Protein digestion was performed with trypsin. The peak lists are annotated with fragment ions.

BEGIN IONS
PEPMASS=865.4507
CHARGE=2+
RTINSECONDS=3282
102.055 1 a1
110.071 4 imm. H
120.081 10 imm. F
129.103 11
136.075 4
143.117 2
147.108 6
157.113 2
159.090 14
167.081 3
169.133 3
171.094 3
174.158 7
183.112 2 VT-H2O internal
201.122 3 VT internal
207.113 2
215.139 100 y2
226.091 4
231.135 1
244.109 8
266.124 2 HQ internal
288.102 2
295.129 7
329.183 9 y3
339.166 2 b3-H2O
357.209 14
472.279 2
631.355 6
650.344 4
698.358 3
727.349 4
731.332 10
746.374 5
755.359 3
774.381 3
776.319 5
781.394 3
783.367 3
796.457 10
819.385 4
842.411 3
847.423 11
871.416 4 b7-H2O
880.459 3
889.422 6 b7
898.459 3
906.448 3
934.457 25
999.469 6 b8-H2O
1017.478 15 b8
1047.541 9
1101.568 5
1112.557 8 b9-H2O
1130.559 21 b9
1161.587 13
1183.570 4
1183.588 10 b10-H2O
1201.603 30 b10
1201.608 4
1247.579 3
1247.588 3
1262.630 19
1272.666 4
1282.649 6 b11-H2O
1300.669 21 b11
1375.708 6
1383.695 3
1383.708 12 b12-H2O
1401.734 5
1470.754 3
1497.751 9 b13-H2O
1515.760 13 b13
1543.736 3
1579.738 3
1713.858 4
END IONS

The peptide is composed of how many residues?
15 residues.

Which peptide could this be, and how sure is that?
ENLFFTHQLAVTNPV, 99%

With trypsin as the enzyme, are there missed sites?
Count: 0.

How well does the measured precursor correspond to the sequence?
Since the calculated m/z is 865.4490, the error works out to +1.9 ppm.